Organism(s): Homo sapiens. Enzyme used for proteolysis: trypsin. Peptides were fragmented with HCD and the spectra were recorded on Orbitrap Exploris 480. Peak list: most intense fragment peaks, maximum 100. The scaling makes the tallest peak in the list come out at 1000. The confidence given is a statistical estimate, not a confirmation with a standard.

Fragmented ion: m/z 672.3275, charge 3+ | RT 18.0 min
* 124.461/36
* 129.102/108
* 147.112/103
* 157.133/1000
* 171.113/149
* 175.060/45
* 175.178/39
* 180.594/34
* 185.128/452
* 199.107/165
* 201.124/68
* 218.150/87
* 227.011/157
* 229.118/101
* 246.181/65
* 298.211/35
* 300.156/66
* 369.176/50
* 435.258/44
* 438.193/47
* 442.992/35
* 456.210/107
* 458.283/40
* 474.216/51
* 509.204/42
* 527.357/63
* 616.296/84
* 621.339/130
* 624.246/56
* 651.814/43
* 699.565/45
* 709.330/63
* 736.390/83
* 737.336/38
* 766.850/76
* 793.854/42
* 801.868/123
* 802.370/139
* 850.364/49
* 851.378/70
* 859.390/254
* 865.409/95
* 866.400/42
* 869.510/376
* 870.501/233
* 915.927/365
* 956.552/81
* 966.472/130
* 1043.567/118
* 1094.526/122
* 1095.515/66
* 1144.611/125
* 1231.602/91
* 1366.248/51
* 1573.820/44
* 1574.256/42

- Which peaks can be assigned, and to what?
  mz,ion
157.13,a2
185.13,b2
915.93,y17^2
859.39,y16^2
802.37,y15^2 13C
966.47,y9
801.87,y15^2
1094.53,y10
129.10,y1-H2O
147.11,y1
229.12,int(LD)
1231.60,y11
616.30,y11^2
736.39,y7
201.12,int(LD-CO)
300.16,int(LDA)
246.18,y2
709.33,y13^2
850.36,y16-H2O^2
651.81,y12^2
298.21,b3

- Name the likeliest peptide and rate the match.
  AILDANDAHQTETSSSQVK, confident, 99%

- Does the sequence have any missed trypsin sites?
  Count: 0.